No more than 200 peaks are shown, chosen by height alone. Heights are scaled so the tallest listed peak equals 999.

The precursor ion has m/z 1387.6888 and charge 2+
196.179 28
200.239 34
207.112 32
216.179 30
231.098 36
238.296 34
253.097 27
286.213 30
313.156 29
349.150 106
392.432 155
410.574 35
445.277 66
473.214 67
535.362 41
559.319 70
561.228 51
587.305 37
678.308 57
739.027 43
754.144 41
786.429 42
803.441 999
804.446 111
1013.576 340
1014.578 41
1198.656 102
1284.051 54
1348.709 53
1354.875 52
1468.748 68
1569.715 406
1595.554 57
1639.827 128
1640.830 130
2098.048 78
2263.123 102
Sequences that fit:
#1 TESFNVGWTIATGPDGQPIPFNNLAK [very likely, 90%]
Theoretical neutral mass: 2773.3711 Da
Explained intensity: 54%
Bonds covered: 7 of 25
Stretches of unproven order: T1-E2, S3-V6, G7-D15, G16-Q17, P18-I19, P20-F21, N23-K26
Marked peaks: 231.098 (b(2)+), 349.150 (int SFN), 445.277 (y(4)+), 473.214 (int PFNN), 559.319 (y(5)+), 561.228 (b(5)-H2O+), 678.308 (b(6)+), 803.441 (y(7)+), 804.446 (y(7)+ isotope), 1013.576 (y(9)+), 1014.578 (y(9)+ isotope), 1198.656 (y(11)+)

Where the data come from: The sample was obtained from Schistosoma mansoni. Sample conditions: material: esophageal fragment; time: adult, 45 days after mouse infection. Proteins were proteolysed with trypsin.